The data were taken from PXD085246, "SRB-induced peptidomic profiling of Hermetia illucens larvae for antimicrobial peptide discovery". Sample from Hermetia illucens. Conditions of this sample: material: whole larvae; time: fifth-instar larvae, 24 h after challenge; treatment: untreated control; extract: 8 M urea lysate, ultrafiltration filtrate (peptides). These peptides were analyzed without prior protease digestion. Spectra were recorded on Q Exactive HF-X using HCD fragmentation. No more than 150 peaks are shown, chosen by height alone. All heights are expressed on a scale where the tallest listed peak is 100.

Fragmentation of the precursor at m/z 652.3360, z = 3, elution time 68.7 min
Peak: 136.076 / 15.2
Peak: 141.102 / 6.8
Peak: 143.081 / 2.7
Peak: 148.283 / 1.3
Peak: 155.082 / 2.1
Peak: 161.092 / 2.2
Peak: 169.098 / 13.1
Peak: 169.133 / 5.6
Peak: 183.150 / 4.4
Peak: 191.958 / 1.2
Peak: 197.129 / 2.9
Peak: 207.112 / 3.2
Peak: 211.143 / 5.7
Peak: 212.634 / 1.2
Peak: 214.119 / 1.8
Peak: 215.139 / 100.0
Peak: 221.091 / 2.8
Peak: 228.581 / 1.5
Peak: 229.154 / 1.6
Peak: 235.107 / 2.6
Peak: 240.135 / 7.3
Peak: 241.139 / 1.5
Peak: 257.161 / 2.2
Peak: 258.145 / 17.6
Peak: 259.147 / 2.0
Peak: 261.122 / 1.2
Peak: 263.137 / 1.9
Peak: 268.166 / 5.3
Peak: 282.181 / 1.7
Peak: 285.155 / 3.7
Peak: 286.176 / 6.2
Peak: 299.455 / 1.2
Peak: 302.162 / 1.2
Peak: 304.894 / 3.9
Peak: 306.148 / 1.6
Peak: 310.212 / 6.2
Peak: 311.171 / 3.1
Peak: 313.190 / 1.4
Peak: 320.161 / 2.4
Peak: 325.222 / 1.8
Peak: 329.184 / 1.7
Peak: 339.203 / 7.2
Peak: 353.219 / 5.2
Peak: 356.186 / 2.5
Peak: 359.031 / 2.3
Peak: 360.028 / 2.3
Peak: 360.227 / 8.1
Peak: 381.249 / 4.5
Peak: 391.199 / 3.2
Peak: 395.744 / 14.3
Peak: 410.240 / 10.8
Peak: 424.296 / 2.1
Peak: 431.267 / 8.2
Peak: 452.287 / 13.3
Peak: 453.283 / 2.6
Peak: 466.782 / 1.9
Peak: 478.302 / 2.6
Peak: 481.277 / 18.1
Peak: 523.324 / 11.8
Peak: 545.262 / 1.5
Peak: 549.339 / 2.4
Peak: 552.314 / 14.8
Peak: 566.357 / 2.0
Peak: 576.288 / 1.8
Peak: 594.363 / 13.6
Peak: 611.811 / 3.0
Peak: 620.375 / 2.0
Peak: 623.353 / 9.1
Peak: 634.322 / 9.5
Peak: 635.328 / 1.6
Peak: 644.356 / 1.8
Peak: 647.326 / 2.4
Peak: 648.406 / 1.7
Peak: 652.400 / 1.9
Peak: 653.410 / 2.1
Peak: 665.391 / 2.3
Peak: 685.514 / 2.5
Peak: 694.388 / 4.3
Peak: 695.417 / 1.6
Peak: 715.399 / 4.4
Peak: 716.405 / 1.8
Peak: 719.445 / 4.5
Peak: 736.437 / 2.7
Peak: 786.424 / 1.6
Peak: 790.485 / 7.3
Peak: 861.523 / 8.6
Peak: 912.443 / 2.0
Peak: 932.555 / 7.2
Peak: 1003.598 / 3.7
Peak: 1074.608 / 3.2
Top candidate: YGVAVSYTAPAAAAYVAAPAA (very likely, 90%)
PTMs: none
Chemical formula: C91H135N21O27
Calculated mass: 1953.9836 Da
Intensity explained: 13%
Backbone bonds with an ion: 7 of 20
Protein match: Uncharacterized protein (HERILL_LOCUS5702, A0A7R8UKU2)
Position in protein: 21-41
Species: Hermetia illucens
Order not shown by the fragments: Y1-G2, V5-A9, P10-A17
Annotated peaks: 258.15 = y3 | 136.08 = immonium Y | 240.14 = y3-H2O | 391.20 = b4 | 311.17 = y4-H2O | 221.09 = b2 | 143.08 = y2-H2O | 320.16 = b3 | 161.09 = y2 | 912.44 = b9 | 259.15 = y3 13C | 329.18 = y4 | 241.14 = y3-H2O 13C